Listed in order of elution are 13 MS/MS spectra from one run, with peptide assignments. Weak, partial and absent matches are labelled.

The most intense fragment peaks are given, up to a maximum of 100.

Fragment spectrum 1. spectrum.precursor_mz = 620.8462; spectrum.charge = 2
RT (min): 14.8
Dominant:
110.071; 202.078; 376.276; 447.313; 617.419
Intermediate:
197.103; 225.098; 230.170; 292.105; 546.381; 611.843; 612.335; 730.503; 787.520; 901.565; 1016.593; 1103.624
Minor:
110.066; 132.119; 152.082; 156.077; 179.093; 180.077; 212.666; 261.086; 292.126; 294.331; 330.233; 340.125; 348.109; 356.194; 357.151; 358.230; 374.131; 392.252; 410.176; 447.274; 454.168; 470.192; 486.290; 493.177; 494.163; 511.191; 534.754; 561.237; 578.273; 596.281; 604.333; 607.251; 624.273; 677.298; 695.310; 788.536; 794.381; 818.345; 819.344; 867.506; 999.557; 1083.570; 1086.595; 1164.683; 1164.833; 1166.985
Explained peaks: y(1) at 376.276, y(2) at 447.313, y(3) at 546.381, y(4) at 617.419, y(5) at 730.503, y(6) at 787.520, y(7) at 901.565, y(8) at 1016.593, y(9) at 1103.624, b(2) at 225.098, b(3) at 340.125, b(4) at 454.168, b(5) at 511.191, b(6) at 624.273, b(7) at 695.310, b(8) at 794.381, y(9)-NH3 at 1086.595, b(5)-H2O at 493.177, b(5)-NH3 at 494.163, b(6)-NH3 at 607.251, b(7)-H2O at 677.298, a(2) at 197.103, a(6) at 596.281, prec-H2O^2 at 611.843, prec-NH3^2 at 612.335, int. NGLA at 356.194, int. SDNG at 374.131, Imm-H at 110.071, intact tag at 230.170
What it could be:
1. HSDNGLAVAK(+229.16) | 99%
Calculated monoisotopic mass: 1239.6774 Da; Order not shown by the fragments: none

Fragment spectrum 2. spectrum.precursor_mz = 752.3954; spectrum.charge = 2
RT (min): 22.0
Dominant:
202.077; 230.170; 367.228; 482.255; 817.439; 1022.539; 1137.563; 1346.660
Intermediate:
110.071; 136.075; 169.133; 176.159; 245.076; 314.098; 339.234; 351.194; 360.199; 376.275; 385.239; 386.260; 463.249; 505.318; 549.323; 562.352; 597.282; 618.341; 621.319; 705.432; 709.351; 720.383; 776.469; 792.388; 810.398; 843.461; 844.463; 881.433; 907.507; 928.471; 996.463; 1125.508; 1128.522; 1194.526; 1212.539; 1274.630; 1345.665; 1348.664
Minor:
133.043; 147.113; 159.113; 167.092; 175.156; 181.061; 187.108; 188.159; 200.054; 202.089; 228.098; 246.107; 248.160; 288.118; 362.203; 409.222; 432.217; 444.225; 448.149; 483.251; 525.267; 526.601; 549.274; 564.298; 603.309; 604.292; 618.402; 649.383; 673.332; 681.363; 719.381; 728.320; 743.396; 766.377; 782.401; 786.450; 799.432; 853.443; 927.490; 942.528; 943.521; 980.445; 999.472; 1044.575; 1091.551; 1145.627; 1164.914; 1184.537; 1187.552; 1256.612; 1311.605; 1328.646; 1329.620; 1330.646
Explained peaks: y(1) at 376.275, y(2) at 505.318, y(3) at 618.402, y(4) at 705.432, y(5) at 776.469, y(6) at 907.507, y(7) at 1022.539, y(8) at 1137.563, b(1) at 367.228, b(2) at 482.255, b(3) at 597.282, b(4) at 728.320, b(7) at 999.472, b(8) at 1128.522, a(1) at 339.234, prec-H2O^2 at 743.396, Imm-H at 110.071, intact tag at 230.170
What it could be:
1. (+229.16)-HN(+0.98)DMASLEK(+229.16) | 99%
Calculated monoisotopic mass: 1502.7805 Da; Order not shown by the fragments: none

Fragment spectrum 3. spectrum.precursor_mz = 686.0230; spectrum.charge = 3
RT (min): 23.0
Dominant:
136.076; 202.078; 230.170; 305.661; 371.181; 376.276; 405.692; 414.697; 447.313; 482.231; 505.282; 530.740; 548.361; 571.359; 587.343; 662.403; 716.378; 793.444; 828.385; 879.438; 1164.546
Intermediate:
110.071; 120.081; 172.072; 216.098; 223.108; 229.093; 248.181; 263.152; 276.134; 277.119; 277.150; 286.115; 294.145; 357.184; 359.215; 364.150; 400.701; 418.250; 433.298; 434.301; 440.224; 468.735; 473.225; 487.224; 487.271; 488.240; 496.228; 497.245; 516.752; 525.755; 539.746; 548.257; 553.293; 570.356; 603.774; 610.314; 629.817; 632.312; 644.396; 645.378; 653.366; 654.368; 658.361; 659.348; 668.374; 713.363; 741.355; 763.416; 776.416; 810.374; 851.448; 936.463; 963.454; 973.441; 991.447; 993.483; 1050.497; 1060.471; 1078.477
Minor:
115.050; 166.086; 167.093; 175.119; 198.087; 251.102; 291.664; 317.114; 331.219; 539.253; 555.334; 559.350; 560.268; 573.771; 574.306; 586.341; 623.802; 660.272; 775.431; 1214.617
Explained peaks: y(1) at 376.276, y(2) at 447.313, y(3) at 548.361, y(4) at 662.403, y(5) at 793.444, b(2) at 418.250, b(3) at 505.282, b(6) at 716.378, b(7) at 879.438, b(8) at 936.463, b(9) at 993.483, b(10) at 1050.497, b(11) at 1164.546, y(4)-H2O at 644.396, y(4)-NH3 at 645.378, y(5)-H2O at 775.431, y(5)-NH3 at 776.416, b(3)-H2O at 487.271, a(7) at 851.448, int. GGG at 172.072, int. GGN at 229.093, int. GGGN at 286.115, Imm-Y at 136.076, intact tag at 230.170
What it could be:
1. (+229.16)-STSPGGYGGGNVMNTAK(+229.16) | 99%
Calculated monoisotopic mass: 2055.0461 Da; Cleavage: one end was not made by the enzyme; Order not shown by the fragments: S1-T2, P4-G6

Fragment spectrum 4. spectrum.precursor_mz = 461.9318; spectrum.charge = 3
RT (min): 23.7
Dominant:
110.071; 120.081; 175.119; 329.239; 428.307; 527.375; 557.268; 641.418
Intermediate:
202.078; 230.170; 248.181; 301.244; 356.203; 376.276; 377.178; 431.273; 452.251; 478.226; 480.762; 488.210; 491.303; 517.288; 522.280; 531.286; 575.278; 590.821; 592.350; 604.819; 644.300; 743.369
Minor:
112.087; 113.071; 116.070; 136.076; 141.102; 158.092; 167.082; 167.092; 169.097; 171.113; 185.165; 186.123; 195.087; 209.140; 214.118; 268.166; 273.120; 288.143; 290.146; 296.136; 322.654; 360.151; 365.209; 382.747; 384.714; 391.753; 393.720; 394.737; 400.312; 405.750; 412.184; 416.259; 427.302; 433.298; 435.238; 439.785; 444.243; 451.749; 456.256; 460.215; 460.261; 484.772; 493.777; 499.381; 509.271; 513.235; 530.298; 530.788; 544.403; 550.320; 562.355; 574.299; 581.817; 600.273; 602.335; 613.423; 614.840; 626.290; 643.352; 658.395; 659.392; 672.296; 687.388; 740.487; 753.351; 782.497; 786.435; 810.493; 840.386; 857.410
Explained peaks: y(1) at 175.119, y(2) at 290.146, y(3) at 377.178, y(4) at 478.226, y(5) at 575.278, y(5)^2 at 288.143, y(6) at 644.300, y(6)^2 at 322.654, y(7) at 743.369, y(8) at 857.410, b(1) at 329.239, b(2) at 428.307, b(3) at 527.375, b(4) at 641.418, b(5) at 740.487, y(1)-NH3 at 158.092, y(2)-NH3 at 273.120, y(3)-NH3 at 360.151, y(4)-H2O at 460.215, y(5)-H2O at 557.268, y(6)-H2O at 626.290, y(8)-NH3 at 840.386, a(1) at 301.244, a(2) at 400.312, a(3) at 499.381, a(4) at 613.423, prec-NH3^3 at 456.256, int. VS(-18.01)-CO at 141.102, int. S(-18.01)P at 167.082, int. VS(-18.01) at 169.097, int. VN-CO at 186.123, int. VN at 214.118, Imm-R-NH3 at 112.087, intact tag at 230.170
What it could be:
1. (+229.16)-VVVNVS(-18.01)PTSDR | 85%
Calculated monoisotopic mass: 1382.7721 Da; Order not shown by the fragments: none

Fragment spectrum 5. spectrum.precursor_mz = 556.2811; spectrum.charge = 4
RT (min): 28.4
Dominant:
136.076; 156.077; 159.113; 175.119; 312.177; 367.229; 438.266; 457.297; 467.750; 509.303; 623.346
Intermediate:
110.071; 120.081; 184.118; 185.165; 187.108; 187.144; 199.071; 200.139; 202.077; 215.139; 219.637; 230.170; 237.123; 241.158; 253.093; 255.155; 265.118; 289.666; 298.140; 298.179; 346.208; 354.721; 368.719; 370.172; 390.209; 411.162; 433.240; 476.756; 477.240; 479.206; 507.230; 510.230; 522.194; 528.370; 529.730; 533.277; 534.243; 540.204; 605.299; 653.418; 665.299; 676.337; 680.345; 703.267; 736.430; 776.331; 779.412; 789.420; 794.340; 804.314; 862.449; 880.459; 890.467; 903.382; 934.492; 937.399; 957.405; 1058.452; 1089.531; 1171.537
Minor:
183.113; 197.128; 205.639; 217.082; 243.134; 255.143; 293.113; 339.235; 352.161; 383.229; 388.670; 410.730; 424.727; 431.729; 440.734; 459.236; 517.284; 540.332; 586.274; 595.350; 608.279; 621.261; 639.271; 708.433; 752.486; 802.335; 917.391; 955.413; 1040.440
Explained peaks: y(1) at 156.077, y(2) at 255.143, y(3) at 370.172, y(4) at 507.230, y(5) at 608.279, y(6) at 665.299, y(7) at 794.340, y(8) at 957.405, y(8)^2 at 479.206, y(9) at 1058.452, y(9)^2 at 529.730, y(10) at 1171.537, y(10)^2 at 586.274, b(1) at 367.229, b(1)^2 at 184.118, b(2) at 438.266, b(2)^2 at 219.637, b(3) at 509.303, b(3)^2 at 255.155, b(4) at 623.346, b(4)^2 at 312.177, b(5) at 736.430, b(5)^2 at 368.719, b(6)^2 at 433.240, b(7)^2 at 476.756, b(12)^2 at 779.412, y(3)-H2O at 352.161, y(7)-H2O at 776.331, y(7)-H2O^2 at 388.670, y(9)-H2O at 1040.440, b(6)-NH3^2 at 424.727, b(7)-H2O at 934.492, b(7)-H2O^2 at 467.750, b(8)-H2O^2 at 517.284, a(1) at 339.235, a(4) at 595.350, a(5) at 708.433, int. SV-CO at 159.113, int. SV at 187.108, int. IT-CO at 187.144, int. IT-H2O at 197.128, int. ES-H2O at 199.071, int. IT at 215.139, int. ES at 217.082, int. TY-CO at 237.123, int. LE at 243.134, int. HD at 253.093, int. TY at 265.118, int. YE at 293.113, int. GTHD at 411.162, Imm-H at 110.071, Imm-Y at 136.076, intact tag at 230.170
What it could be:
1. (+229.16)-HAANLESVITYEGTHDVH | 99%
Calculated monoisotopic mass: 2221.0966 Da; Cleavage: one end was not made by the enzyme; Order not shown by the fragments: none

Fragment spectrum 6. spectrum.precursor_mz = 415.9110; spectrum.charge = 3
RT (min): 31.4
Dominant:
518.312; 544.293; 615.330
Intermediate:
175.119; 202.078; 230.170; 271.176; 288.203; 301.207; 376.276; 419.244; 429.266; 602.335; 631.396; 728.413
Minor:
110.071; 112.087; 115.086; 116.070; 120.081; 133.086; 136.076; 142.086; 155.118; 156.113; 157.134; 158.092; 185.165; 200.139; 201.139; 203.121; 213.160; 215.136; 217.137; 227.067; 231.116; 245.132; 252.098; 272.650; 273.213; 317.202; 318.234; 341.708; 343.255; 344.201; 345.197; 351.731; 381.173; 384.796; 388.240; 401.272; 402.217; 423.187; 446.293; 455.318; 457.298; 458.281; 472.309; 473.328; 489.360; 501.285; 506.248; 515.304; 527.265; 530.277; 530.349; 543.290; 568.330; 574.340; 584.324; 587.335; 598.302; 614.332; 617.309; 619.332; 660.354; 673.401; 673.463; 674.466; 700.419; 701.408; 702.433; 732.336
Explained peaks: y(1) at 175.119, y(2) at 288.203, y(3) at 419.244, y(4) at 518.312, y(5) at 631.396, y(6) at 702.433, b(1) at 301.207, b(2) at 429.266, b(3) at 544.293, b(4) at 615.330, b(5) at 728.413, y(1)-NH3 at 158.092, y(2)-NH3 at 271.176, y(3)-NH3 at 402.217, y(4)-NH3 at 501.285, b(3)-NH3 at 527.265, b(4)-NH3 at 598.302, a(1) at 273.213, a(2) at 401.272, a(4) at 587.335, a(5) at 700.419, int. IV-CO at 185.165, int. VM-CO at 203.121, int. IV at 213.160, int. ML-CO at 217.137, int. VM at 231.116, int. ML at 245.132, int. IVM at 344.201, Imm-R-NH3 at 112.087, intact tag at 230.170
What it could be:
1. (+229.16)-AQDAIVMLR | 99%
Calculated monoisotopic mass: 1244.7114 Da; Order not shown by the fragments: none

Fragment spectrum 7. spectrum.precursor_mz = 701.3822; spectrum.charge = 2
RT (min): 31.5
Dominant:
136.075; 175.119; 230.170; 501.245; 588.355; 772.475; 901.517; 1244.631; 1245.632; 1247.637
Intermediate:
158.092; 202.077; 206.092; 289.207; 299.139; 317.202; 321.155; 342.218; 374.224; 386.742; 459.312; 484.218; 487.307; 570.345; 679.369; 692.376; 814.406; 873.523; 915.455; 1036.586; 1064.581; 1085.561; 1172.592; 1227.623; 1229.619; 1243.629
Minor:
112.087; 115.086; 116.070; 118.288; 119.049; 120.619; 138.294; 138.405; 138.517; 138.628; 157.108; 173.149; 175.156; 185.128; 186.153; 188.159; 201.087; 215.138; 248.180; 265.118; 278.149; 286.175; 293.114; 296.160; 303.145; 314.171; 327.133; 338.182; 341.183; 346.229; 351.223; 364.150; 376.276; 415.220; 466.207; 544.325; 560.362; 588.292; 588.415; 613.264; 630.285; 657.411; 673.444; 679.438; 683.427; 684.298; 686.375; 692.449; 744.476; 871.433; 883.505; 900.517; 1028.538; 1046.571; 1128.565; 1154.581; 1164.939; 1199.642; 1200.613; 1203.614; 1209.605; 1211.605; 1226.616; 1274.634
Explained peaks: y(1) at 175.119, y(2) at 338.182, y(3) at 501.245, y(4) at 630.285, y(6) at 814.406, y(7) at 915.455, y(8) at 1028.538, y(9) at 1085.561, b(1) at 317.202, b(2) at 374.224, b(3) at 487.307, b(4) at 588.355, b(6) at 772.475, b(7) at 901.517, b(8) at 1064.581, y(1)-H2O at 157.108, y(1)-NH3 at 158.092, y(2)-NH3 at 321.155, y(3)-NH3 at 484.218, y(4)-NH3 at 613.264, y(5)-NH3 at 684.298, b(4)-H2O at 570.345, b(5)-H2O at 683.427, b(7)-H2O at 883.505, b(8)-H2O at 1046.571, a(1) at 289.207, a(2) at 346.229, a(3) at 459.312, a(4) at 560.362, a(6) at 744.476, a(7) at 873.523, a(8) at 1036.586, prec-H2O^2 at 692.376, int. LA at 185.128, int. AE at 201.087, int. LT at 215.138, int. EY-CO at 265.118, int. TLA at 286.175, int. EY at 293.114, int. LAE-H2O at 296.160, int. YY-CO at 299.139, int. LAE at 314.171, int. YY at 327.133, int. AEY at 364.150, int. TLAE at 415.220, Imm-R-NH3 at 112.087, Imm-Y at 136.075, intact tag at 230.170
What it could be:
1. (+229.16)-SGLTLAEYYR | 99%
Calculated monoisotopic mass: 1400.7503 Da; Cleavage: one end was not made by the enzyme; Order not shown by the fragments: L5-A6

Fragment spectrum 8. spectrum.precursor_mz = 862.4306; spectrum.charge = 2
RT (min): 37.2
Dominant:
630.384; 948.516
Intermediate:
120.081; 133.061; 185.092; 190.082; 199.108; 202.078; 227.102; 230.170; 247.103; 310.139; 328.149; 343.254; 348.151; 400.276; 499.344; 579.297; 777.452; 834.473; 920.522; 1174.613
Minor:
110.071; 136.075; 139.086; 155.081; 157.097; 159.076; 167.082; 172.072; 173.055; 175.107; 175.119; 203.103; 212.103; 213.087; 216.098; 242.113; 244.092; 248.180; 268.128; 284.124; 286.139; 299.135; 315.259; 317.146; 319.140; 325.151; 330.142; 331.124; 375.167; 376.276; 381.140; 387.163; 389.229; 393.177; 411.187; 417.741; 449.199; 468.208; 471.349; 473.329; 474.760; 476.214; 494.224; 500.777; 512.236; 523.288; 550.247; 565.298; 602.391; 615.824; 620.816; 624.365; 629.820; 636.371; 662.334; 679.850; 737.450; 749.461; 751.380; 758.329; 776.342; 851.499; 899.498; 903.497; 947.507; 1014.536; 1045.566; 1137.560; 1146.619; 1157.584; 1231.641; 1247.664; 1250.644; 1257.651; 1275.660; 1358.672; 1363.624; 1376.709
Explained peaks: y(1) at 133.061, y(2) at 190.082, y(3) at 247.103, y(4) at 348.151, y(5) at 449.199, y(6) at 550.247, y(8) at 776.342, b(1) at 343.254, b(2) at 400.276, b(3) at 499.344, b(4) at 630.384, b(5) at 777.452, b(6) at 834.473, b(7) at 948.516, b(8) at 1045.566, b(9) at 1174.613, b(10) at 1275.660, b(11) at 1376.709, y(2)-H2O at 172.072, y(2)-NH3 at 173.055, y(4)-H2O at 330.142, y(4)-NH3 at 331.124, y(8)-H2O at 758.329, b(9)-NH3 at 1157.584, b(10)-H2O at 1257.651, a(1) at 315.259, a(3) at 471.349, a(4) at 602.391, a(5) at 749.461, a(7) at 920.522, a(9) at 1146.619, a(10) at 1247.664, int. GV at 157.097, int. TG at 159.076, int. TT-CO at 175.107, int. TT-H2O at 185.092, int. PE-CO at 199.108, int. TT at 203.103, int. NP at 212.103, int. TGG at 216.098, int. PE at 227.102, int. PET-H2O at 310.139, int. TTGG at 317.146, int. FGN at 319.140, int. PET at 328.149, Imm-F at 120.081, intact tag at 230.170
What it could be:
1. (+229.16)-IGVMFGNPETTTGGN | 99%
Calculated monoisotopic mass: 1722.8450 Da; Cleavage: one end was not made by the enzyme; Order not shown by the fragments: none

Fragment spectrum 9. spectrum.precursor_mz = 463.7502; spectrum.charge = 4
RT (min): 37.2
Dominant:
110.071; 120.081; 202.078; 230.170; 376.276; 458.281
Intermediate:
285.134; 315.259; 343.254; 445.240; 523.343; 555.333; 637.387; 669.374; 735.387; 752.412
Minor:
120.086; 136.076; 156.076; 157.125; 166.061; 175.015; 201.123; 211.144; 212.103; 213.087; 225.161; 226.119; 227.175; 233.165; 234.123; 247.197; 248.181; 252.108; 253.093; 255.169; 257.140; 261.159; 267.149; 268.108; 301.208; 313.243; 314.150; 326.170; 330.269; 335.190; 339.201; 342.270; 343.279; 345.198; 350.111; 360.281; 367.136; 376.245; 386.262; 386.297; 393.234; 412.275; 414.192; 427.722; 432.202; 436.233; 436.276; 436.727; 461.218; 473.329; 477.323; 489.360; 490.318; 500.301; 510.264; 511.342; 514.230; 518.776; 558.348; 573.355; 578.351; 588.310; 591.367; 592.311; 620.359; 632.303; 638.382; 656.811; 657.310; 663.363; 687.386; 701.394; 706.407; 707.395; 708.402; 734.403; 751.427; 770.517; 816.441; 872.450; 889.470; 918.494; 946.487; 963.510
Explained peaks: y(1) at 376.276, y(2) at 523.343, y(3) at 637.387, y(4) at 752.412, y(5) at 889.470, y(5)^2 at 445.240, y(6)^2 at 518.776, y(7)^2 at 592.311, b(1) at 343.254, b(2) at 458.281, b(3) at 555.333, b(4) at 669.374, b(5) at 816.441, b(6) at 963.510, y(3)-NH3 at 620.359, y(4)-H2O at 734.403, y(4)-NH3 at 735.387, y(5)-NH3 at 872.450, y(5)-NH3^2 at 436.727, y(6)-NH3^2 at 510.264, b(6)-NH3 at 946.487, b(9)-NH3^2 at 656.811, a(1) at 315.259, int. PN at 212.103, int. DP at 213.087, int. HN(+0.98) at 253.093, int. FH-CO at 257.140, int. FH at 285.134, int. HN(+0.98)N at 367.136, int. FFH at 432.202, Imm-H at 110.071, Imm-F at 120.081, intact tag at 230.170, b(9)-NH3^2 M+1 at 657.310
What it could be:
1. (+229.16)-LDPNFFHN(+0.98)NFK(+229.16) | 95%
Calculated monoisotopic mass: 1850.9721 Da; Order not shown by the fragments: none

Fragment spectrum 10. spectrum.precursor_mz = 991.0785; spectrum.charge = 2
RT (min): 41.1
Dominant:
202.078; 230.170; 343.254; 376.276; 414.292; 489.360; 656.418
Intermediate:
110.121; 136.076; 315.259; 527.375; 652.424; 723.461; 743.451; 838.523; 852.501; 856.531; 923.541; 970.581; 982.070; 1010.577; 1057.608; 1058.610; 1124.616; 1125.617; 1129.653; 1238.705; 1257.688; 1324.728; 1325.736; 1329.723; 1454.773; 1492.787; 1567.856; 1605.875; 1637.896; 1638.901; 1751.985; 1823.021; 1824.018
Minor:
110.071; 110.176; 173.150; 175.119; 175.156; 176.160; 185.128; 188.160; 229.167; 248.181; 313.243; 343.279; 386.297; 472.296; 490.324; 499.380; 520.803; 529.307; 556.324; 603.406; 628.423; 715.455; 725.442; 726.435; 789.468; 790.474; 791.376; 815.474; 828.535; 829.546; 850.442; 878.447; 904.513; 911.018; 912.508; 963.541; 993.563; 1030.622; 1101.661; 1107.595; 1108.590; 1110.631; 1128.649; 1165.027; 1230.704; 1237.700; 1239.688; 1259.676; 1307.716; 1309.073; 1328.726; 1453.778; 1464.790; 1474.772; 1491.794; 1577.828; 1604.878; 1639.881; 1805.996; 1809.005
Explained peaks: y(1) at 376.276, y(2) at 489.360, y(3) at 652.424, y(4) at 723.461, y(5) at 852.501, y(6) at 923.541, y(7) at 1010.577, y(8) at 1124.616, y(9) at 1237.700, y(10) at 1324.728, y(11) at 1453.778, y(13) at 1637.896, b(1) at 343.254, b(2) at 414.292, b(3) at 527.375, b(4) at 656.418, b(5) at 743.451, b(6) at 856.531, b(7) at 970.581, b(8) at 1057.608, b(9) at 1128.649, b(10) at 1257.688, b(11) at 1328.726, b(12) at 1491.794, b(13) at 1604.878, y(8)-NH3 at 1107.595, y(10)-NH3 at 1307.716, b(5)-H2O at 725.442, b(6)-H2O at 838.523, b(9)-H2O at 1110.631, b(10)-H2O at 1239.688, b(12)-NH3 at 1474.772, a(1) at 315.259, a(2) at 386.297, a(3) at 499.380, a(4) at 628.423, a(5) at 715.455, a(6) at 828.535, prec-NH3^2 at 982.070, int. AL at 185.128, Imm-Y at 136.076, intact tag at 230.170, b(8) M+1 at 1058.610, y(8)-NH3 M+1 at 1108.590, y(8) M+1 at 1125.617, b(9) M+1 at 1129.653, y(9) M+1 at 1238.705, y(10) M+1 at 1325.736, b(11) M+1 at 1329.723, y(11) M+1 at 1454.773, b(12) M+1 at 1492.787, b(13) M+1 at 1605.875, y(13) M+1 at 1638.901
What it could be:
1. (+229.16)-IALESINSAEAYLK(+229.16) selected as M+1 | 99%
Calculated monoisotopic mass: 1979.1345 Da; Order not shown by the fragments: none

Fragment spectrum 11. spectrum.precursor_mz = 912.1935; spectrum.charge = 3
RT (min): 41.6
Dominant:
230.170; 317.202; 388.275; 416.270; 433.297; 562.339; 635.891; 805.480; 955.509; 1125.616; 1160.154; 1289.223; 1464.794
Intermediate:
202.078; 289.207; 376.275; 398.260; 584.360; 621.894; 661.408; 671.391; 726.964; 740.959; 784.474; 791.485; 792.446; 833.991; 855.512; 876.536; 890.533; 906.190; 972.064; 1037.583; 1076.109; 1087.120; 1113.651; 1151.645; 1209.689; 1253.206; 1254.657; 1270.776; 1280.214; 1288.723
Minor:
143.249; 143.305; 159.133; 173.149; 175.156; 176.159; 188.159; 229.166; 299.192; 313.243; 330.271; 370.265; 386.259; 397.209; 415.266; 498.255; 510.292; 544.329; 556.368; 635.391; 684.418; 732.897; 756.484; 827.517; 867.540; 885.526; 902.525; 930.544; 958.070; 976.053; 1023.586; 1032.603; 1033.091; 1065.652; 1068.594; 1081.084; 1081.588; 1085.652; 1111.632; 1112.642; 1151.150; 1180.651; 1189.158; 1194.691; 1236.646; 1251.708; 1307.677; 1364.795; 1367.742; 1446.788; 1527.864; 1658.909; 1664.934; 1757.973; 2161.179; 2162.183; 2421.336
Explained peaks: none
What it could be: none found

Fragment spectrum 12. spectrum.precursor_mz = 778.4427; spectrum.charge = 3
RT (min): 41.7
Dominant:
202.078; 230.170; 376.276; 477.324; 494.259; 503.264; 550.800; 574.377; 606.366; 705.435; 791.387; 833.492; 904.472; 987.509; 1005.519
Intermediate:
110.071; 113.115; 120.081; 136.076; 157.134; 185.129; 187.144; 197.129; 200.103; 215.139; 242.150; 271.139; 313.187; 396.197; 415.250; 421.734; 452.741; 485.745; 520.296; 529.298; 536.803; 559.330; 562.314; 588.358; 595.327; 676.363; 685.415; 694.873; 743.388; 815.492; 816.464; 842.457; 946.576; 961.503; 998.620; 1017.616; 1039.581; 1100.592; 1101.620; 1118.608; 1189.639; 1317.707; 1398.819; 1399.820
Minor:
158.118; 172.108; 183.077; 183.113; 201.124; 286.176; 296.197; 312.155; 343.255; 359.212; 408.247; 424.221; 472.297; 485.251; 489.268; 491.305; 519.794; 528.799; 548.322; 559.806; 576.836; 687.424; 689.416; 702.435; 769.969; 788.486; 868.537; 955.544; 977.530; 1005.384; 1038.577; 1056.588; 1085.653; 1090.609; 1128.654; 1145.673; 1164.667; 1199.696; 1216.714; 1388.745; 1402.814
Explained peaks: y(1) at 376.276, y(2) at 477.324, y(3) at 574.377, y(4) at 702.435, b(2) at 415.250, b(3) at 529.298, b(5) at 743.388, b(6) at 842.457, b(7) at 955.544, b(8) at 1056.588, y(4)-NH3 at 685.415, b(8)-H2O at 1038.577, Imm-Y at 136.076, intact tag at 230.170, b(8)-H2O M+1 at 1039.581
What it could be:
1. (+229.16)-NANVDVITLGQ(+0.98)YLQPTK(+229.16) | 80%
2. (+229.16)-NANVDVITLGQYLQ(+0.98)PTK(+229.16) | 5%

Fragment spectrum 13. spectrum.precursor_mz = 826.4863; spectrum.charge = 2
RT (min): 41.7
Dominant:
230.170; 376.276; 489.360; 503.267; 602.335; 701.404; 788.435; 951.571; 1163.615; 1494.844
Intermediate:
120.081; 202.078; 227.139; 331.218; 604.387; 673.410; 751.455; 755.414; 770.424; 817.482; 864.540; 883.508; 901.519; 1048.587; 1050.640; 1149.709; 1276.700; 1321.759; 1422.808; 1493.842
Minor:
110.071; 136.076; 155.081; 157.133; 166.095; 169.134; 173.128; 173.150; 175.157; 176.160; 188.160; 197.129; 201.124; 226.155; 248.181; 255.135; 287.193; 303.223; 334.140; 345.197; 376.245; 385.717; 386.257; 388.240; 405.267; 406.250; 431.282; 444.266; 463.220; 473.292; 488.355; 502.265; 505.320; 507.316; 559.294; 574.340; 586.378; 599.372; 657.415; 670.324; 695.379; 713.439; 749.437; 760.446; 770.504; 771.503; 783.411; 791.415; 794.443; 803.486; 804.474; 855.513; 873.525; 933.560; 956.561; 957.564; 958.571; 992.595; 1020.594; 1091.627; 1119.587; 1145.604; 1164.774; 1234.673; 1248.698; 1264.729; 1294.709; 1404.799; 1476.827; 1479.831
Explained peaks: none
What it could be: none found

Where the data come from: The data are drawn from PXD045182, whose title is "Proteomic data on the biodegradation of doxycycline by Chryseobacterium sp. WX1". The sample is from Chryseobacterium sp. P567. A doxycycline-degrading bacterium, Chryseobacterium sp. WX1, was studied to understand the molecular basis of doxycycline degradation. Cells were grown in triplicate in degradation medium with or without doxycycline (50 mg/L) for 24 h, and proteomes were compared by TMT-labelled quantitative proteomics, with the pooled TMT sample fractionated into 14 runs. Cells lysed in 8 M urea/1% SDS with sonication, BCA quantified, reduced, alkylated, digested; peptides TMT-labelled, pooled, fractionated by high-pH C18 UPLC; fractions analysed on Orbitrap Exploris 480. The sample: strain: WX1; material: cells; time: 24 h; medium: doxycycline degradation medium. The proteins underwent trypsin digestion. Acquired on Orbitrap Exploris 480 with HCD.